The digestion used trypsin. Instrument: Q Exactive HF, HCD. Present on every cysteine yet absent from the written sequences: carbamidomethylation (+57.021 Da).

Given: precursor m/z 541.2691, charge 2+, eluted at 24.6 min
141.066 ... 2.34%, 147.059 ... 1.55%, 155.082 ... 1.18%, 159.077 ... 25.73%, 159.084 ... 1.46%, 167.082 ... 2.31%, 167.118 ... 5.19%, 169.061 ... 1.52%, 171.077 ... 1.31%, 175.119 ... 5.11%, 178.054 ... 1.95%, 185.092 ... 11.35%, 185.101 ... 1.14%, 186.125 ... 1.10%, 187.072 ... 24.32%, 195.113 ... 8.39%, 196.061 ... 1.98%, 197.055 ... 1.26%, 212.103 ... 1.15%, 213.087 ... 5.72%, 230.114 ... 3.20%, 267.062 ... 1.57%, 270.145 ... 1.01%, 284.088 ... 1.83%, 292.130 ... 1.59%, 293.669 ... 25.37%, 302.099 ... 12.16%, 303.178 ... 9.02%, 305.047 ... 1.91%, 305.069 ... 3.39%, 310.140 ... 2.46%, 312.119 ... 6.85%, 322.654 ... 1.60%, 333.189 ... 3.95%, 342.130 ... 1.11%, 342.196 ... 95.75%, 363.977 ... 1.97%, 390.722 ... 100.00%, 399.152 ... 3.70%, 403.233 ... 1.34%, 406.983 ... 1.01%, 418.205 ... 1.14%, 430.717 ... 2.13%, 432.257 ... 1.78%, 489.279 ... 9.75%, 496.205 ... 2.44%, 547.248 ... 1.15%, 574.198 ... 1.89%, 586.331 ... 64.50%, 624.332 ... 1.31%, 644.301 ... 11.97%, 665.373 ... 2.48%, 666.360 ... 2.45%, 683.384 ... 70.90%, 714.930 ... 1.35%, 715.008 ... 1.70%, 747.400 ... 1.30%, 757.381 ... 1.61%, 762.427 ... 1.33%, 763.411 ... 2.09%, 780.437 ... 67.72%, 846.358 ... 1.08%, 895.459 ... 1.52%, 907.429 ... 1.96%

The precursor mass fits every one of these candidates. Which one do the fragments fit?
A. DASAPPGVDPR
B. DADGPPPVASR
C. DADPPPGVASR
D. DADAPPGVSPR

C
Totals of matched b and y ions: 4 for A, 9 for B, 15 for C and 7 for D.

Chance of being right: 99%
Annotated peaks:
390.722  y8++
342.196  y7++
683.384  y7+
780.437  y8+
586.331  y6+
159.077  a2+
293.669  y6++
187.072  b2+
302.099  b3+
185.092  internal-DP-CO
489.279  y5+
195.113  internal-PP
213.087  internal-DP
167.118  internal-PP-CO
175.119  y1+
333.189  y3+
399.152  b4+
665.373  y7-H2O+
310.140  internal-DPP
666.360  y7-NH3+
496.205  b5+
763.411  y8-NH3+
284.088  b3-H2O+
432.257  y4+
895.459  y9+
169.061  b2-H2O+
762.427  y8-H2O+
155.082  internal-PG